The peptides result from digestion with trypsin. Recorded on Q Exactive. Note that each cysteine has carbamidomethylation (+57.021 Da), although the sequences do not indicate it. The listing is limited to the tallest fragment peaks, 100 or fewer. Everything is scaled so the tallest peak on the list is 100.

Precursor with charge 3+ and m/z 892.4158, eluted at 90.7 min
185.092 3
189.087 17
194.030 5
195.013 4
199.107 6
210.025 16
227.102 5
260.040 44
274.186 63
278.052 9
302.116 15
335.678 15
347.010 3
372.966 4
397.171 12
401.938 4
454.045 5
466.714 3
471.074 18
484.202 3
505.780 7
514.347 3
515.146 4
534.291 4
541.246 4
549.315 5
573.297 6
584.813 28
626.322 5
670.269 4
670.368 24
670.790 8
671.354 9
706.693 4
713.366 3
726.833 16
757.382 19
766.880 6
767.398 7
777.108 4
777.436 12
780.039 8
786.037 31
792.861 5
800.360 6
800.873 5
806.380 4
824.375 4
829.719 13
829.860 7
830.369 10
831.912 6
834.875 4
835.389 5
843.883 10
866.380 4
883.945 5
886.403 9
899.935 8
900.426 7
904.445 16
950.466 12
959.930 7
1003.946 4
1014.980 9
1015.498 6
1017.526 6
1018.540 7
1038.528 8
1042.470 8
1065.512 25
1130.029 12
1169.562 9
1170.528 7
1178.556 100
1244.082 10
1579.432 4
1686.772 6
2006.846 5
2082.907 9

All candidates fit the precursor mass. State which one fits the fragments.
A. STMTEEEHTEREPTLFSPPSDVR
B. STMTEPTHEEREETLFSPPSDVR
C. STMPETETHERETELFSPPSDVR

C, that is, STMPETETHERETELFSPPSDVR. Matched b and y ions: 12 for A, 14 for B and 18 for C.

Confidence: very high
Assigned peaks: 1178.556 is y20^2 | 274.186 is y2 | 786.037 is y20^3 | 1065.512 is y18^2 | 757.382 is y7 | 189.087 is b2 | 904.445 is y8 | 302.116 is b3-18 | 335.678 is y6^2 | 829.719 is y21^3 | 397.171 is internal PPSD | 1130.029 is y19^2 | 950.466 is y16^2 | 830.369 is b14^2 isotope | 1244.082 is y21^2 | 886.403 is b15^2 | 1169.562 is y20-18^2 | 1014.980 is y17^2 | 899.935 is y15^2 | 829.860 is b14^2 | 959.930 is b16^2 | 199.107 is internal PE-28 | 573.297 is y5 | 766.880 is y13^2 | 1017.526 is y9 | 227.102 is internal PE | 185.092 is internal SP